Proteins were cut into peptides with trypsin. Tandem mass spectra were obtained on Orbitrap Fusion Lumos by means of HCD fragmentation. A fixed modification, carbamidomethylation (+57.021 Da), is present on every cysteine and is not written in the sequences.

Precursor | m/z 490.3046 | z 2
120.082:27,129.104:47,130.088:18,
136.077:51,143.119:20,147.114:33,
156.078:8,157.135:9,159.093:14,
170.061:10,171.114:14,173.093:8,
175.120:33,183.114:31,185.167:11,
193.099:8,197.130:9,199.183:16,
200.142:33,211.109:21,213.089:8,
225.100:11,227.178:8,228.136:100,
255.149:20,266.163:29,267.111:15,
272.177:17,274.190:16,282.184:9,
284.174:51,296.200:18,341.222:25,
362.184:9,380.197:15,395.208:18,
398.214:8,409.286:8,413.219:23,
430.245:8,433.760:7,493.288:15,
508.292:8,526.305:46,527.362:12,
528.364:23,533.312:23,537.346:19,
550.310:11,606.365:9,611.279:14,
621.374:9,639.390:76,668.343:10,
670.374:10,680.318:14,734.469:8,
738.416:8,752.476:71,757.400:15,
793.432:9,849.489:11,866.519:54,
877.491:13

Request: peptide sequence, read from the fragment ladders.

The uncharged mass of the precursor at m/z 490.3046 (2+) is 978.595 Da.

In the y series, reading runs from the C-terminus and begins at water plus a proton (19.018):
y1 147.114: +128.096 = K
y2 284.174: +137.060 = H
y3 413.219: +129.045 = E
y4 526.305: +113.086 = L/I
y5 639.390: +113.085 = L/I
y6 752.476: +113.086 = L/I
y7 866.519: +114.043 = N
Final y -> MH+: 113.08 = L/I

b series, N-terminal end first, starting from the mass of a proton (1.007):
b2 228.136: +227.129 = maybe A + R, or L/I + N, or Q + V; order not shown
b3 341.222: +113.086 = L/I

INILLEHK, calculated mass 978.586 Da, is the peptide that was matched. These steps cannot tell L from I.

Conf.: almost certain, 99%
Identified fragments:
129.10: y1-H2O
130.09: y1-NH3
147.11: y1
199.18: int IL-CO
200.14: a2
211.11: b2-NH3
227.18: int IL
228.14: b2
266.16: y2-H2O
267.11: int EH
284.17: y2
341.22: b3
362.18: int LEH-H2O
380.20: int LEH
395.21: y3-H2O
413.22: y3
433.76: y7²⁺
508.29: y4-H2O
526.31: y4
621.37: y5-H2O
639.39: y5
734.47: y6-H2O
752.48: y6
849.49: y7-NH3
866.52: y7